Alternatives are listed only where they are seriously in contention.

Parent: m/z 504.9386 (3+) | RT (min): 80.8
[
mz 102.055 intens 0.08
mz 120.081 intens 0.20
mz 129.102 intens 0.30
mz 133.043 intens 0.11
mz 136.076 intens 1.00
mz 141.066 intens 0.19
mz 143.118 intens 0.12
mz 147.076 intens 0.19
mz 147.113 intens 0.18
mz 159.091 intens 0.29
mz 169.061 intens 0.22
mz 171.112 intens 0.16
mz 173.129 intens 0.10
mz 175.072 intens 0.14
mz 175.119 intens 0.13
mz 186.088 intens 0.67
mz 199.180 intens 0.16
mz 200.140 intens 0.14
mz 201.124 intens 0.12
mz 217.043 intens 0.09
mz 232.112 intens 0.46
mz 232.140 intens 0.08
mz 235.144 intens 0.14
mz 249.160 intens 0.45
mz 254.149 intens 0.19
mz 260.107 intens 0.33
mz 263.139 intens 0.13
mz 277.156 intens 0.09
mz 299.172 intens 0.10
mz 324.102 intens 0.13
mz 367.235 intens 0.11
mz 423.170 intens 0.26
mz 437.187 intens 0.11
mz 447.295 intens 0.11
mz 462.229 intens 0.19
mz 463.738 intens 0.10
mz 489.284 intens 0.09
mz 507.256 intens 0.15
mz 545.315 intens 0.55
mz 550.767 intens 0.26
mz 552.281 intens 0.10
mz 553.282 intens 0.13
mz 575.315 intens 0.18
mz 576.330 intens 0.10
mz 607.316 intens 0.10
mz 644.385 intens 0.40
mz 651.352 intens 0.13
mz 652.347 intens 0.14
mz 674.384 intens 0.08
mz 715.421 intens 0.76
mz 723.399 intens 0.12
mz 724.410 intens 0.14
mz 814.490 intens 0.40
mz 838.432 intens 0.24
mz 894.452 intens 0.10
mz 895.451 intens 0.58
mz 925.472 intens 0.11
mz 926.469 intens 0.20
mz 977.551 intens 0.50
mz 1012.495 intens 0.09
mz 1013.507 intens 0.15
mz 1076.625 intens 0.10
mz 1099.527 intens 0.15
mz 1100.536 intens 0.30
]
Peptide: LYC[Carbamidomethyl]VYVAVGQK[Carbamidomethyl]R (70%)
Precursor neutral mass: 1511.794 Da
Peak identities:
136.076: imm. Y
715.421: y6+
545.315: y4+
977.551: y8+
249.160: a2+
644.385: y5+
814.490: y7+
423.170: int. YC[Carbamidomethyl]V
175.119: y1+
133.043: imm. C(cam)
437.187: b3+
1076.625: y9+
277.156: b2+
489.284: y8++

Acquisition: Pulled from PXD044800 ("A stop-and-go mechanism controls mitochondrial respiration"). The sample under study is from Saccharomyces cerevisiae. Experimental condition: material: mitochondria. Peptides were produced with trypsin as the protease. The data come from Orbitrap Exploris 480.